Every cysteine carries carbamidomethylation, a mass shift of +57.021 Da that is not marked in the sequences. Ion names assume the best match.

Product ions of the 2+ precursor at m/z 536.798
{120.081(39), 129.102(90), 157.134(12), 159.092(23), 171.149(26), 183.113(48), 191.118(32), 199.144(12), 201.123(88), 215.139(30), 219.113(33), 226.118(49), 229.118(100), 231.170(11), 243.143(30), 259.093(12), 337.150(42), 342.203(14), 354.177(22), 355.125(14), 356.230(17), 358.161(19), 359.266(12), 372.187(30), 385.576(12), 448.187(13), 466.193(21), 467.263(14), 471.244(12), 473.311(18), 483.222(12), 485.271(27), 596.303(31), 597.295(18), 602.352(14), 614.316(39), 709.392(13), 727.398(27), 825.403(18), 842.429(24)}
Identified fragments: 229.118 = b2+, 201.123 = a2+, 372.187 = int. ENK, 485.271 = int. ENKI, 842.429 = b7+, 354.177 = int. ENK-H2O, 358.161 = int. DLE, 473.311 = y4+, 825.403 = b7-NH3+, 356.230 = int. NKI, 342.203 = b3+, 602.352 = y5+, 359.266 = y3+, 471.244 = b4+, 231.170 = y2+
Ranking:
1. LDLEENKIV - 99%
Elemental formula: C47H81N11O17 | Share of listed intensity explained: 38% | Cleavages seen: 6 of 8 | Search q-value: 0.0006 | Residues whose order the peaks leave open: L1-D2, I8-V9

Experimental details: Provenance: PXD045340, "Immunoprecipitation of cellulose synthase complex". The specimen is from Arabidopsis thaliana. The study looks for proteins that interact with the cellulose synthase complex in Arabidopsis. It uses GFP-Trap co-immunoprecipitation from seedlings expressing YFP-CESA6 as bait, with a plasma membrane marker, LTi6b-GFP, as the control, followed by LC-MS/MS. Recorded for this sample: material: seedlings; genotype: expressing LTi6b-GFP; treatment: control bait LTi6b-GFP; time: 10 days old; extract: GFP-Trap immunoprecipitation, on-bead trypsin digest. Proteins were digested with trypsin. Spectra were acquired by HCD fragmentation; the instrument was Q Exactive.